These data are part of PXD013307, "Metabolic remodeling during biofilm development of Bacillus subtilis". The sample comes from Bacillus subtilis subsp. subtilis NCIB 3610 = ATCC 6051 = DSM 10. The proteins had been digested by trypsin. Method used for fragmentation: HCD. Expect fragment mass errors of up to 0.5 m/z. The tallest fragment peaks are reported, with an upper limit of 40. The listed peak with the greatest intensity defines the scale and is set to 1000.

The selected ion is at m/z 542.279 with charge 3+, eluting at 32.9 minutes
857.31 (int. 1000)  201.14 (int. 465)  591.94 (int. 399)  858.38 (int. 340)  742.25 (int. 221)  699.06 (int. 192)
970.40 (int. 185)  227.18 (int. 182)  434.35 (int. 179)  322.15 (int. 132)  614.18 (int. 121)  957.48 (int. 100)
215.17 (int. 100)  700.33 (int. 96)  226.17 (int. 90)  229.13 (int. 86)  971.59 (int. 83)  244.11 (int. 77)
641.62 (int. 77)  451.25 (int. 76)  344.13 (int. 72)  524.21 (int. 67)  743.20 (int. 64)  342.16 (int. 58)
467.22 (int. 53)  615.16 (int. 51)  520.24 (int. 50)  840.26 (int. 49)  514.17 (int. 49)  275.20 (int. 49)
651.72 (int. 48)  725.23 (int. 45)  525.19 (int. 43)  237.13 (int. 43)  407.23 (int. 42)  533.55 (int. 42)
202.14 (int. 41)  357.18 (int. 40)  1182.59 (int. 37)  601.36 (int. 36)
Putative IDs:
1. DIDVPKFEYNEKK (confidence 99%)
Modifications: none | Chemical formula: C74H113N17O24 | Monoisotopic mass: 1623.8144 Da | Organism: Bacillus subtilis | Measured neutral mass: 1623.815 Da | Stretches of unproven order: D1-I2, P5-K6, F7-E11
Peak identities: 201.14 (a2), 229.13 (b2), 275.20 (y2), 344.13 (b3), 591.94 (y9(2+)), 641.62 (y10(2+)), 699.06 (y11(2+)), 957.48 (y7), 1182.59 (y9)